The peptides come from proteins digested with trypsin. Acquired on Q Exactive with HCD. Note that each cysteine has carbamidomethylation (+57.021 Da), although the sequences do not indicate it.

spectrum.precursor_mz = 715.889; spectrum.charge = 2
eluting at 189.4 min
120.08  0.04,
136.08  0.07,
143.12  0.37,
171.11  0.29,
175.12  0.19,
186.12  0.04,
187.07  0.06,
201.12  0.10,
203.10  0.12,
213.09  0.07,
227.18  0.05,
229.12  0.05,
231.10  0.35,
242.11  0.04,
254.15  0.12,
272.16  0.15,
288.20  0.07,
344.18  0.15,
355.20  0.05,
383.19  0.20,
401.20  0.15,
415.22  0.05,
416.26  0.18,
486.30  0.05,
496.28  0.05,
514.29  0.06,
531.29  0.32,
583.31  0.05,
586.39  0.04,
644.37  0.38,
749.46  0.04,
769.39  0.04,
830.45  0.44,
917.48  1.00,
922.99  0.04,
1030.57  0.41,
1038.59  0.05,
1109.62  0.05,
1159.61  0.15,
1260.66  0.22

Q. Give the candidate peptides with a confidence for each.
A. AVTELSWIDQIR [0.99]

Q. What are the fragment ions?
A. 917.48 = y7+, 830.45 = y6+, 1030.57 = y8+, 644.37 = y5+, 143.12 = a2+, 231.10 = int(TE), 531.29 = y4+, 171.11 = b2+, 1260.66 = y10+, 383.19 = b4-H2O+, 175.12 = y1+, 416.26 = y3+, 1159.61 = y9+, 401.20 = b4+, 272.16 = b3+, 344.18 = int(TEL), 254.15 = b3-H2O+, 203.10 = int(TE-CO), 201.12 = int(VT), 213.09 = int(TE-H2O), 288.20 = y2+, 514.29 = b5+, 496.28 = b5-H2O+, 229.12 = int(ID), 583.31 = b6-H2O+, 769.39 = b7-H2O+

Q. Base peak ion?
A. That peak, m/z 917.48, is y7+: the last 7 residues (SWIDQIR), charge 1+.

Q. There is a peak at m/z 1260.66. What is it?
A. The peak at m/z 1260.66 belongs to y10+, i.e. the last 10 residues (TELSWIDQIR), charge 1+.